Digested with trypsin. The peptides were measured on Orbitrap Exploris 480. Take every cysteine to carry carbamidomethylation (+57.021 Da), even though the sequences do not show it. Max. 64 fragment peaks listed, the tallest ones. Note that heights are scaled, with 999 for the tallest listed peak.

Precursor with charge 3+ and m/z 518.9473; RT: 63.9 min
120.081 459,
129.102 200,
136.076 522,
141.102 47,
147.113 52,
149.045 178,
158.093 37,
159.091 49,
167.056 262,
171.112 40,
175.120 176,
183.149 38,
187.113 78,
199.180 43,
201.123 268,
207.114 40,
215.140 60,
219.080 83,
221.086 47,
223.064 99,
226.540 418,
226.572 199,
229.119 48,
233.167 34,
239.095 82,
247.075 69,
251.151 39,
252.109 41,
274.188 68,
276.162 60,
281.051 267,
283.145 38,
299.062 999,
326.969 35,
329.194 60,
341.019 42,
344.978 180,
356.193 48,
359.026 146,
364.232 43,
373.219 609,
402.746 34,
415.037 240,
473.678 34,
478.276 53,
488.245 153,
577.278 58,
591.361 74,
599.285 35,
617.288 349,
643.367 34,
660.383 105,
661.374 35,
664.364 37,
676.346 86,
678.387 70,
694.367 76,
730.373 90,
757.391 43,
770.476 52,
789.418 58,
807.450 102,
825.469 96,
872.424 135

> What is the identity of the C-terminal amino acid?
Arginine (R).

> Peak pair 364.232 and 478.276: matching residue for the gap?
With a residue mass of 114.043, asparagine (N) matches the gap of 114.044.

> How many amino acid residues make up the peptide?
The peptide is 13 residues long.

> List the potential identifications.
ILHNLSFIEDPTR
Est. probability: 0.99

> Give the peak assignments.
175.120 = y1 +R, 373.219 = y3 +PT, 187.113 = y3²⁺, 488.245 = y4 +D, 617.288 = y5 +E, 730.373 = y6 +I, 364.232 = b3 +ILH, 478.276 = b4 +N, 591.361 = b5 +L, 678.387 = b6 +S, 158.093 = y1-NH3, 356.193 = y3-NH3, 660.383 = b6-H2O, 807.450 = b7-H2O, 199.180 = a2, 120.081 = imm(F)

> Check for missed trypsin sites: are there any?
Zero missed sites.

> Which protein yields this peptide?
CBS domain-containing protein (CBS1_04685, A0ABX5QRQ5), residues 616 to 628.

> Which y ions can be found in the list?
y1, y3, y4, y5 and y6.